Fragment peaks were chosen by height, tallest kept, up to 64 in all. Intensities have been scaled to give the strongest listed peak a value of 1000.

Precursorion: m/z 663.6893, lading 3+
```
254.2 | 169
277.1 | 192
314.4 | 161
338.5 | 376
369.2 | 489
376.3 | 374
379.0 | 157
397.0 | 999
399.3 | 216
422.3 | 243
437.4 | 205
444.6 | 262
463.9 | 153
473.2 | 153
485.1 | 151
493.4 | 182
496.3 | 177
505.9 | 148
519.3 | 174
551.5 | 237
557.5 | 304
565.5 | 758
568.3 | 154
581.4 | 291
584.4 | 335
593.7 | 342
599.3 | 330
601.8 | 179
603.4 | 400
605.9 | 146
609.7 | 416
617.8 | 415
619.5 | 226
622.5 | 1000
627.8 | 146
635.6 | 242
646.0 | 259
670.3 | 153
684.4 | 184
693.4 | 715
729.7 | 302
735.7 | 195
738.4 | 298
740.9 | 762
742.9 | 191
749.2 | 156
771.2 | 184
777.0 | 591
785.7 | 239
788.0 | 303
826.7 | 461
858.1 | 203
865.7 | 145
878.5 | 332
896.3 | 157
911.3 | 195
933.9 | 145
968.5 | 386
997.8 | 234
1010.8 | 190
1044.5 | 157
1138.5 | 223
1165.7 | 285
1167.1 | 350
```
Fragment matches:
- y2+, 338.5
- y3+, 437.4
- y5+, 565.5
- y6+, 622.5
- y7+, 693.4
- y12++, 617.8
- y15++, 788.0
- b9++, 463.9
- b10+, 997.8
- b13++, 684.4
- b16++, 777.0
- b17++, 826.7
- b5-H2O+, 496.3
- b11-H2O+, 1165.7
- b7-H2O+ or y14++, 738.4
Top candidate: EEGVVLEAVAWLAGGAVYR
Confidence in the match: 0.99
Modified residues: none
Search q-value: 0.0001
Neutral mass: 1988.046 Da
Residues the ladder does not order: E1-V4, V5-E7, A8-V9, W11-L12, G15-A16, Y18-R19

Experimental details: The sample was sourced from Bos taurus. The proteins had been digested by trypsin. These are CID spectra acquired on LTQ Orbitrap. Expect fragment mass errors of up to 0.5 m/z.